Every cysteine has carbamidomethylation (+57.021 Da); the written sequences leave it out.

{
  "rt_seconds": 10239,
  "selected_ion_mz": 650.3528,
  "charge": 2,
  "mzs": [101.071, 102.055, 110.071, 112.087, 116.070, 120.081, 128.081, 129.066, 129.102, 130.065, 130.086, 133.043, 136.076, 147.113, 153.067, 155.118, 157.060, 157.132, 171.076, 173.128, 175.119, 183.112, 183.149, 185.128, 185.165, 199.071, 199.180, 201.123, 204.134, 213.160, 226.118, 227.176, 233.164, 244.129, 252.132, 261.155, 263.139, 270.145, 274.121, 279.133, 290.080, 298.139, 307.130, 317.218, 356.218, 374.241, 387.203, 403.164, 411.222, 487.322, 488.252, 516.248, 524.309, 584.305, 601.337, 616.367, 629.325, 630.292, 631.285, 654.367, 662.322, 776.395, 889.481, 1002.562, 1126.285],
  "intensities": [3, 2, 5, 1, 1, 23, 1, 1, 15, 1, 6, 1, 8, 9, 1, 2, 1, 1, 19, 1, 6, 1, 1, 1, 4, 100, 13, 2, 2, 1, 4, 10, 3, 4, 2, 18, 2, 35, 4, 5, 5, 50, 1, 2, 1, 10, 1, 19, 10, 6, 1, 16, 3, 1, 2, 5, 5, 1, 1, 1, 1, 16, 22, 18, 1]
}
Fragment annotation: 147.113 (y1); 261.155 (y2); 374.241 (y3); 487.322 (y4); 616.367 (y5); 776.395 (y6); 889.481 (y7); 1002.562 (y8); 199.071 (b2); 298.139 (b3); 411.222 (b4); 524.309 (b5); 129.102 (y1-H2O); 130.086 (y1-NH3); 244.129 (y2-NH3); 171.076 (a2); 270.145 (a3); 185.165 (int. VI-CO); 199.180 (int. IL-CO); 213.160 (int. VI); 227.176 (int. IL); 274.121 (int. LC); 290.080 (int. CE); 356.218 (int. ELI); 387.203 (int. ILC); 403.164 (int. LCE); 516.248 (int. ILCE); 102.055 (E immonium); 133.043 (C(cam) immonium)
Proposed peptide: [Delta:H(2)C(2)]-DGVILCELINK [high]
Calculated mass: 1298.6904 Da
Precursor error: +0.5 ppm
Backbone bonds with an ion: 9 of 10
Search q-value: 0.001
Precursor neutral mass: 1298.691 Da
Order not shown by the fragments: D1-G2

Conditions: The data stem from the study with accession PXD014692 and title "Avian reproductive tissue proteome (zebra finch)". Species of origin: Taeniopygia guttata. The study characterises the germline-restricted chromosome (GRC) of the zebra finch and tests whether GRC-linked gene paralogs are translated. Testes from seven males and ovaries from two females were analysed by gel-fractionated shotgun proteomics, searching for peptides specific to GRC-linked versus autosomal paralogs. Sample conditions: run type: fraction series; extract: RIPA buffer protein extract, SDS-PAGE in-gel tryptic digest. Cleaved with trypsin. Fragmentation: HCD; instrument: Q Exactive.